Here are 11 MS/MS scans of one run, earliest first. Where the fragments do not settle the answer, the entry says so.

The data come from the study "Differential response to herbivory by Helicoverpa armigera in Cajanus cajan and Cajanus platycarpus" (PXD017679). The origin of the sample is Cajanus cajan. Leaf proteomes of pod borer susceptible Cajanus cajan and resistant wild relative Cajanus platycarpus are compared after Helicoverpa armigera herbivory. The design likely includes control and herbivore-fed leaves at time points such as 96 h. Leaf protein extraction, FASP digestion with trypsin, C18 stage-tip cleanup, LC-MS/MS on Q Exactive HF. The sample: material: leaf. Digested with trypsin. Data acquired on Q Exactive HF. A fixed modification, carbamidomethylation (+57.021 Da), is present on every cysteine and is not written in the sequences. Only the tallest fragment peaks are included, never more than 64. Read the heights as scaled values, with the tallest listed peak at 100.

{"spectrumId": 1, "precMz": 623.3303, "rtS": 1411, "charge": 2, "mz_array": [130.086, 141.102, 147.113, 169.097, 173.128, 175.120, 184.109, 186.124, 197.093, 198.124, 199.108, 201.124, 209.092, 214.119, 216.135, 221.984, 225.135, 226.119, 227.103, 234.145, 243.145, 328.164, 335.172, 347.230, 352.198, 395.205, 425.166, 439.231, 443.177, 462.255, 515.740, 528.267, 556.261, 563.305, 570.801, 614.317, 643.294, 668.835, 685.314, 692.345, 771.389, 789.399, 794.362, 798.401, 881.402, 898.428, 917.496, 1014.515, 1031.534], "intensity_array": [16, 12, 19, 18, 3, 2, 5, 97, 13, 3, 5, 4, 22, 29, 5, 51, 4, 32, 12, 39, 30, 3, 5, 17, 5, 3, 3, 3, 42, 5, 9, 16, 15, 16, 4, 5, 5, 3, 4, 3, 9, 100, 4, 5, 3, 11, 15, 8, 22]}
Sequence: NVNKPETDISK via the M+1 peak
Confidence: very strong
Modifications: none
Elemental formula: C52H89N15O20
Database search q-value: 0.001
Marked peaks:
y1-NH3 130.086
y1 147.113
int(IS-CO) 173.128
a2 186.124
b2-NH3 197.093
int(PE-CO) 199.108
int(IS) 201.124
int(PE-H2O) 209.092
b2 214.119
y2-H2O 216.135
int(PE) 227.103
y2 234.145
int(NK) 243.145
b3 328.164
y3 347.230
y7^2 395.205
b4-NH3 439.231
int(PETD) 443.177
y4 462.255
int(PETDI) 556.261
y5 563.305
prec-NH3^2 614.317
int(PETDIS) 643.294
y6 692.345
y7-H2O 771.389
y7 789.399
b8-NH3 881.402
b8 898.428
y8 917.496
y9-NH3 1014.515
y9 1031.534

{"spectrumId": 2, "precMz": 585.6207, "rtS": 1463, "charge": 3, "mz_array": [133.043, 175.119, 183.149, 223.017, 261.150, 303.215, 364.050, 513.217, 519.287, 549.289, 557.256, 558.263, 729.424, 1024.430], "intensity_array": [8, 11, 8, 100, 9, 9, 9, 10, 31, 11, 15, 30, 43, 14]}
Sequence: TGRPHCEADPLSEKR via the M+2 peak
Confidence: strong
Modifications: only the fixed ones
Elemental formula: C71H117N25O25S
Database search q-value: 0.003
Marked peaks:
imm. C(cam) 133.043
y1 175.119
y2 303.215
y4 519.287
b5 549.289
y6 729.424
b9 1024.430

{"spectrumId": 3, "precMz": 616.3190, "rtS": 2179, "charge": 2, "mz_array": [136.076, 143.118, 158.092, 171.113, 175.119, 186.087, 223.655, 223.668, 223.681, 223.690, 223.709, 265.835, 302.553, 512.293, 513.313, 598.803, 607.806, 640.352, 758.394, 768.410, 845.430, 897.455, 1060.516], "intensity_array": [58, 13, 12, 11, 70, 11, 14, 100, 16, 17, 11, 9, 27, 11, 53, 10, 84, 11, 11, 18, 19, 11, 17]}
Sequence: GLYEQQLSHR via the M+1 peak
Confidence: very strong
Modifications: none
Elemental formula: C53H83N17O17
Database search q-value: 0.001
Marked peaks:
imm. Y 136.076
a2 143.118
y1-NH3 158.092
b2 171.113
y1 175.119
y4 512.293
y5 640.352
y6 768.410
y7 897.455
y8 1060.516

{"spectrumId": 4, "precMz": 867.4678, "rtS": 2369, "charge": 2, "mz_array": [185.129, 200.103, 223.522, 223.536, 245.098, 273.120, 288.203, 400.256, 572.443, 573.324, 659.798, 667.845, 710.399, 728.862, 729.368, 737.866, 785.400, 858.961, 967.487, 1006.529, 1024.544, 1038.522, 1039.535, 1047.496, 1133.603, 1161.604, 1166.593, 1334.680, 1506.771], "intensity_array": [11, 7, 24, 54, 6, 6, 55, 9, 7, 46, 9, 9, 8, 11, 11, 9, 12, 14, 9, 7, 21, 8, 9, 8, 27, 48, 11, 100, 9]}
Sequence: KVATPAQAQEVHADLR
Confidence: strong
Modifications: none
Elemental formula: C74H124N24O24
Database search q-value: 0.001
Marked peaks:
int(AQ) 200.103
y2 288.203
b4 400.256
y12^2 667.845
y6 710.399
prec-NH3^2 858.961
y8 967.487
b10-H2O 1006.529
b10 1024.544
y9 1038.522
y9 M+1 1039.535
y10 1166.593
y12 1334.680
y14 1506.771

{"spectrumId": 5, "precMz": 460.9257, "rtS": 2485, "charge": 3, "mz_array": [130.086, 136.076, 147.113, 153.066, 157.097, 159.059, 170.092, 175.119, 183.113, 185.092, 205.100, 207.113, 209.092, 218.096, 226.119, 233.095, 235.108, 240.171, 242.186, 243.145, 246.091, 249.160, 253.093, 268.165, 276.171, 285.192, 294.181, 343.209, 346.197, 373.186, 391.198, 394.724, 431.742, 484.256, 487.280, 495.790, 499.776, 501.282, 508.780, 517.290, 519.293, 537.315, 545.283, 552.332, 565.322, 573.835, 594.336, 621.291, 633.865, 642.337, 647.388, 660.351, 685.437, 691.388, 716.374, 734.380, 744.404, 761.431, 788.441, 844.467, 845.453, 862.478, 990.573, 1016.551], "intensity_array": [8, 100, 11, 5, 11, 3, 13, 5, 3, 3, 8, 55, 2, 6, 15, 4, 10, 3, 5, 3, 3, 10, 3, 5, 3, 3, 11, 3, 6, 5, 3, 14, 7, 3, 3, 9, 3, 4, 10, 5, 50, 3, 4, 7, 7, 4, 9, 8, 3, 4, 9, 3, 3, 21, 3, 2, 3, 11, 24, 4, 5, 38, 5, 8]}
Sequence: [Carbamyl]-AYLKTNKPQFK
Confidence: strong
Modifications: carbamylation on the N-terminus
Elemental formula: C64H101N17O17
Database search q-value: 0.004
Marked peaks:
y1-NH3 130.086
imm. Y 136.076
y1 147.113
int(PQ) 226.119
int(LK) 242.186
int(NK) 243.145
y2-H2O 276.171
y2 294.181
b3-H2O 373.186
b3 391.198
b7^2 431.742
y8-NH3^2 487.280
y8^2 495.790
b4-H2O 501.282
b4 519.293
y9^2 552.332
y10^2 633.865
y5 647.388
b6-H2O 716.374
b6 734.380
y6-NH3 744.404
y6 761.431
b7-H2O 844.467
b7-NH3 845.453
b7 862.478
y8 990.573

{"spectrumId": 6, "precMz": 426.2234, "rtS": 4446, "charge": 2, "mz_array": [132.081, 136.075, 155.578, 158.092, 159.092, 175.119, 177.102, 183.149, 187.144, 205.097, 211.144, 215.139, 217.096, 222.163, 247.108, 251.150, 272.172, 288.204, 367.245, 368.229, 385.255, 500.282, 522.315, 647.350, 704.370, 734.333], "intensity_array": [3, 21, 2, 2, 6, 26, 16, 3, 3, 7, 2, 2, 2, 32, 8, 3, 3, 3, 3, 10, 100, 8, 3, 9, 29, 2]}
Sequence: FGFDPLR
Confidence: very strong
Modifications: none
Elemental formula: C41H58N10O10
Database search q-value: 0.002
Marked peaks:
y1-NH3 158.092
y1 175.119
a2 177.102
int(PL-CO) 183.149
b2 205.097
int(PL) 211.144
y2 288.204
y3-H2O 367.245
y3-NH3 368.229
y3 385.255
y4 500.282
y5 647.350
y6 704.370

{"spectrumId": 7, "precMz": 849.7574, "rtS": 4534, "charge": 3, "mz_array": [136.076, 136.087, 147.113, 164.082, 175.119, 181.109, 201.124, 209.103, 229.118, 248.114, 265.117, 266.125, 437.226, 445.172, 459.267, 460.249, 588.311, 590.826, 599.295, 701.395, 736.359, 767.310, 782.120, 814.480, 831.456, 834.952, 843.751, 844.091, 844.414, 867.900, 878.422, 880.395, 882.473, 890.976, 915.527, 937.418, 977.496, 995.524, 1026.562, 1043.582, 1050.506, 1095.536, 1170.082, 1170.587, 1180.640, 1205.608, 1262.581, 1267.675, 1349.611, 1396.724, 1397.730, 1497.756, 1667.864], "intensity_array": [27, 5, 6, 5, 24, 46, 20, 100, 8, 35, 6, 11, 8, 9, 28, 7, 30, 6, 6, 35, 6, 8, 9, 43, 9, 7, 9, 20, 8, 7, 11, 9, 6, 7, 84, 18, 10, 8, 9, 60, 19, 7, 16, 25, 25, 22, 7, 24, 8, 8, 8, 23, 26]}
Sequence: HAGGPW[Dioxidation]ELGLTESHQTLIENGLR
Confidence: strong
Modifications: dioxidation on W6
Elemental formula: C110H171N33O37
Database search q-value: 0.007
Marked peaks:
y1 175.119
a2 181.109
b2 209.103
b3-H2O 248.114
b3 266.125
int(PW[Dioxidation]E) 445.172
y4 459.267
y5 588.311
y10^2 590.826
y6 701.395
b7 767.310
y7 814.480
prec-H2O^3 843.751
prec-NH3^3 844.091
b8 880.395
y16-NH3^2 882.473
y16^2 890.976
y8 915.527
b9 937.418
y9-NH3 1026.562
y9 1043.582
b10 1050.506
y21^2 1170.082
y21^2 M+1 1170.587
y10 1180.640
y22^2 1205.608
b12-H2O 1262.581
y11 1267.675
b13-H2O 1349.611
y12 1396.724
y12 M+1 1397.730
y13 1497.756
y15 1667.864

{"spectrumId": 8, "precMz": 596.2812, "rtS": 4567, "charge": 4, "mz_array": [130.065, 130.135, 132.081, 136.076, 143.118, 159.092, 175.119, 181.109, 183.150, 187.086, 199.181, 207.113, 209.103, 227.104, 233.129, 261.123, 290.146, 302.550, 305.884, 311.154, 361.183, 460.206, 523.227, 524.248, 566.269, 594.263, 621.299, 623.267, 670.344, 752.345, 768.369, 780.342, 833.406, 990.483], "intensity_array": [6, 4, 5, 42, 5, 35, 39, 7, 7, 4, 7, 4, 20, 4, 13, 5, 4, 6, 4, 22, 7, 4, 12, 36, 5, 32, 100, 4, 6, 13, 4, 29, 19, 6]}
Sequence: HAANEAWPIKTDDYFPYADR via the M+2 peak
Confidence: very strong
Modifications: none
Elemental formula: C109H150N28O33
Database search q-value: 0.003
Marked peaks:
imm. Y 136.076
imm. W 159.092
y1 175.119
a2 181.109
b2 209.103
int(PY-CO) 233.129
int(PY) 261.123
y2 290.146
y5^2 311.154
y3 361.183
int(KTDD) 460.206
b5 523.227
y4 524.248
a6 566.269
b6 594.263
y5 621.299
int(PIKTDD) 670.344
a7 752.345
y6 768.369
b7 780.342
b9 990.483

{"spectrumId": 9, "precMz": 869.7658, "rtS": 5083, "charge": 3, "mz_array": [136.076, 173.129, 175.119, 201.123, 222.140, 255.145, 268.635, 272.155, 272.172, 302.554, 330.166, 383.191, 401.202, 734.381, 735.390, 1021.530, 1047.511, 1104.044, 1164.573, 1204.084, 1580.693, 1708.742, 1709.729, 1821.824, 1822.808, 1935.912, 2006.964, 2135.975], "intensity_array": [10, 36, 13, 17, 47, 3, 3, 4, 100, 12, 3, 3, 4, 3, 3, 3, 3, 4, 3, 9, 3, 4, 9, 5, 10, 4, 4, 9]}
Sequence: TVEALIEGRPNPETDSYLSFDPR via the M+1 peak
Confidence: moderate
Other possibilities: TVEALIEGRPN[Deamidated]PETDSYLSFDPR (very weak)
Marked peaks (best match):
imm. Y 136.076
a2 173.129
y1 175.119
b2 201.123
y2-NH3 255.145
y2 272.172
b3 330.166
b4-H2O 383.191
b4 401.202
y6 734.381
y6 M+1 735.390

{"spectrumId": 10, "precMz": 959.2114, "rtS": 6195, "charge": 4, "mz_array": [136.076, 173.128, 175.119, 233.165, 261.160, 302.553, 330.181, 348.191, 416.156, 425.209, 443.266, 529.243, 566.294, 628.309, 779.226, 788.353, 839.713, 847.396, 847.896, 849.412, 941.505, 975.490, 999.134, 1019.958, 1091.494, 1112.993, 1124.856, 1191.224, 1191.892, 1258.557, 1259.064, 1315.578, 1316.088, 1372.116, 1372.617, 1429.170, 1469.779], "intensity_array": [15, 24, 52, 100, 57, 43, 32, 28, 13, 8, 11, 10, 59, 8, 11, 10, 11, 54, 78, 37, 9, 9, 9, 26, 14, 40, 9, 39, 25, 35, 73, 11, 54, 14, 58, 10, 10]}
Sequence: FLSIVYDHIINPGHWTEDMRDEALEPADLYDR via the M+3 peak
Confidence: strong
Modifications: none
Elemental formula: C172H252N44O54S
Marked peaks:
imm. Y 136.076
y1 175.119
a2 233.165
b2 261.160
b3-H2O 330.181
b3 348.191
int(YDH) 416.156
y7^2 425.209
b4-H2O 443.266
int(YDHI) 529.243
y4 566.294
y14^2 847.396
y14^2 M+1 847.896
y7 849.412
b8 975.490
y17^2 1019.958
y18^2 1112.993
y21^2 1258.557
y21^2 M+1 1259.064
y22^2 1315.578
y22^2 M+1 1316.088
y23^2 1372.116
y23^2 M+1 1372.617
b13 1469.779

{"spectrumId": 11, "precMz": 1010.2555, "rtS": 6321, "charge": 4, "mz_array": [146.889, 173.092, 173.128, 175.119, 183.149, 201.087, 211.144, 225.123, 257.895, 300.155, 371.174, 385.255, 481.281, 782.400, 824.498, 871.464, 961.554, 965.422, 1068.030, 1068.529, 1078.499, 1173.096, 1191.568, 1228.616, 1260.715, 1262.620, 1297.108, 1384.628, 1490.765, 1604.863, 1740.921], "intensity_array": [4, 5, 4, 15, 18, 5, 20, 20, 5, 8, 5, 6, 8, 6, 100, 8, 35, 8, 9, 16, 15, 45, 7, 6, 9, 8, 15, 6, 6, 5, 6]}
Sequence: VTGEGDDKYLIATAEQPLCAYHLDDWIHPTQLPLR via the M+2 peak
Confidence: strong
Modifications: only the fixed ones
Elemental formula: C181H275N47O56S
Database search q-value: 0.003
Marked peaks:
int(AT) 173.092
a2 173.128
y1 175.119
int(PL-CO) 183.149
int(AE) 201.087
int(PL) 211.144
int(PLC) 371.174
y3 385.255
y8^2 481.281
y19^3 782.400
y7 824.498
y8 961.554
b9 965.422
y17^2 1068.030
y17^2 M+1 1068.529
b10 1078.499
y19^2 1173.096
y20-NH3^2 1228.616
y10 1260.715
b12 1262.620
y12 1490.765
y14 1740.921